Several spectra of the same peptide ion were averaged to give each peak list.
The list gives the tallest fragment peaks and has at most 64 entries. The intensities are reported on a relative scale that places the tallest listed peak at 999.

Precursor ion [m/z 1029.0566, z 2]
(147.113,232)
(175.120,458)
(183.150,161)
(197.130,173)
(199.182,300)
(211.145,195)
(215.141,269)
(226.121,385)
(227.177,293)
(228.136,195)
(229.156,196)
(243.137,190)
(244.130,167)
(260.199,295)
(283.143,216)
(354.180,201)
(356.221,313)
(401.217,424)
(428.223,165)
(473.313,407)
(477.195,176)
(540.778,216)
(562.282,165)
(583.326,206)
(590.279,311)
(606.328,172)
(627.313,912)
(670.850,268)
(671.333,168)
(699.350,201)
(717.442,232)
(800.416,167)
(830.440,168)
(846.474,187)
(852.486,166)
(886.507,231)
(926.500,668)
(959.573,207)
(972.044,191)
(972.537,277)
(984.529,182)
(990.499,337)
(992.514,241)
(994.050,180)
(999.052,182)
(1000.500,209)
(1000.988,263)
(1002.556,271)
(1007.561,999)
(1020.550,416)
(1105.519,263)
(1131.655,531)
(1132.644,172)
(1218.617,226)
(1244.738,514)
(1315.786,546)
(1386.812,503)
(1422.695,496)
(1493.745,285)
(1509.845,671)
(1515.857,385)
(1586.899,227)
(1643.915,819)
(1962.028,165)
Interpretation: (carb)-AGNKGAEAALTALEMINVLK
ID confidence: 0.95
Other candidates: AGNK(carb)GAEAALTALEMINVLK (0.05)
Same sequence; the site is what is uncertain.
Formula: C88H153N25O29S; Intensity explained: 36%; Bonds covered: 15 of 19; Source protein: 6,7-dimethyl-8-ribityllumazine synthase (ribE, P61714); Order taken from the database: G2-N3, T11-A12, M15-I16, N17-V18
Ions assigned for the leading candidate:
1643.915: y16
1315.786: y12
1131.655: y10
1244.738: y11
1386.812: y13
1020.550: prec-NH3 2+
473.313: y4
1515.857: y14
260.199: y2
972.537: y19 2+ isotope
670.850: b14 2+
147.113: y1
717.442: y6
886.507: y17 2+
1586.899: y15
540.778: b12-H2O 2+
959.573: y8
972.044: y19 2+
846.474: y7
606.328: b13 2+
1132.644: y10 isotope

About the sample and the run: The sample analysed here came from Escherichia coli. Fragmentation = HCD.